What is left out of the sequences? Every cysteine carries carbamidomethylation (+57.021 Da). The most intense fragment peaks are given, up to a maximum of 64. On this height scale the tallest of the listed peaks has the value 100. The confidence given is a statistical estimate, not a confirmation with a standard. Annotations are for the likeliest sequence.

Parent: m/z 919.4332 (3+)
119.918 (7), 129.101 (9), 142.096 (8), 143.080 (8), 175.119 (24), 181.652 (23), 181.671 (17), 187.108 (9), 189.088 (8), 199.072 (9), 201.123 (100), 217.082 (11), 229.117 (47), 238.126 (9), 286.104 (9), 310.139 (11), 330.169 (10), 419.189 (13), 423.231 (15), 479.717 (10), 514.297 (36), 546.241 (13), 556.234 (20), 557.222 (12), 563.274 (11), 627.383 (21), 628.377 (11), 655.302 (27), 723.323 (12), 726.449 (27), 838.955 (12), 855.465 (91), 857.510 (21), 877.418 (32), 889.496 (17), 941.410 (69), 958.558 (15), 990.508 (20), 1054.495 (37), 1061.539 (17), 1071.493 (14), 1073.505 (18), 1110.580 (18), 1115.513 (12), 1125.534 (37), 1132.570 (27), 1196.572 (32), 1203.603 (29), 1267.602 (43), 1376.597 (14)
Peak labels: 143.080 [int. AA] | 175.119 [y1] | 187.108 [int. VS] | 189.088 [int. DT-CO] | 199.072 [int. DT-H2O] | 201.123 [a2] | 217.082 [int. DT] | 229.117 [b2] | 419.189 [b3] | 423.231 [y3] | 556.234 [int. PSQQD] | 563.274 [y9 2+] | 655.302 [int. PSQQDV] | 877.418 [y7-CH4SO] | 941.410 [y7] | 1054.495 [y8] | 1061.539 [y9-CH4SO] | 1125.534 [y9] | 1132.570 [y10-CH4SO] | 1196.572 [y10] | 1203.603 [y11-CH4SO] | 1267.602 [y11] | 1376.597 [b12]
Likeliest peptide: DIW[Trp->Kynurenin]PSQQDVSDTIAAAINQEM[Oxidation]FTR 0.40

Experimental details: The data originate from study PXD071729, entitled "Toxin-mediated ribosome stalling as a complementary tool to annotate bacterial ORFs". The material is from Mycobacterium tuberculosis H37Rv. The digest was prepared with trypsin. Spectra from Orbitrap Eclipse.